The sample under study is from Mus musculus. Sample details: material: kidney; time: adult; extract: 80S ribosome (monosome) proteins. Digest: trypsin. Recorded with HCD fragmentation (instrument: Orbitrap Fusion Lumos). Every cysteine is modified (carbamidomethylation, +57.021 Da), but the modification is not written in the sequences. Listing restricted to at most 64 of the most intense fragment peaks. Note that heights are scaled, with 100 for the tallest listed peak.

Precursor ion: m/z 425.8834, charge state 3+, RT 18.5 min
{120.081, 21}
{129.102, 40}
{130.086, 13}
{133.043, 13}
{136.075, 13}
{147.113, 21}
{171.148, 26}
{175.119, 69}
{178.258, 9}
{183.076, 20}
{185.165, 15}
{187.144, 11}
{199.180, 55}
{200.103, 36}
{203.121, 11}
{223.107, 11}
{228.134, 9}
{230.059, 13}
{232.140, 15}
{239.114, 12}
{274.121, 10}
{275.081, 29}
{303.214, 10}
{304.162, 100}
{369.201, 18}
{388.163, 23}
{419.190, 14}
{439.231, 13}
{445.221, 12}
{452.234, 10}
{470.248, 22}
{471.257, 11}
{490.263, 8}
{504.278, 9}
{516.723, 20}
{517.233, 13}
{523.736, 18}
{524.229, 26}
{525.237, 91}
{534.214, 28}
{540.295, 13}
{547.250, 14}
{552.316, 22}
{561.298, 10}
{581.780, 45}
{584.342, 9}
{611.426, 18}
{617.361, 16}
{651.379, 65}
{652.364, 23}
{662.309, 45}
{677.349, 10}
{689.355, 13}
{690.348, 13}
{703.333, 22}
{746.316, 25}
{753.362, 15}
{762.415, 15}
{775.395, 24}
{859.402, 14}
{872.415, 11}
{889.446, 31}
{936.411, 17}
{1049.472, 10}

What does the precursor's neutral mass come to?
A neutral mass of 1274.628 Da follows from (m/z − 1.00728) × 3.

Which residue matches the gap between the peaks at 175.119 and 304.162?
The step is 129.043; glutamate (E) has residue mass 129.043 and matches it.

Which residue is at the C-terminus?
That is arginine (R).

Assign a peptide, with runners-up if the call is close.
IICNLKDDER
Posterior probability: 99%

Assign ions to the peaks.
- y2, 304.162
- y8++, 525.237
- y1, 175.119
- a2, 199.180
- y5, 662.309
- y9++, 581.780
- y7, 889.446
- CN internal, 275.081
- y4, 534.214
- y6, 775.395
- ICN internal, 388.163
- y8-NH3++, 516.723
- b3-H2O, 369.201
- y3, 419.190
- imm(C(cam)), 133.043
- y7++, 445.221
- NLKD internal, 471.257
- y7-NH3, 872.415
- y8, 1049.472
- IC internal, 274.121
- NL internal, 228.134

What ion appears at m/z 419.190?
The ion y3 gives the peak at m/z 419.190; it corresponds to the last 3 residues (DER), charge 1+.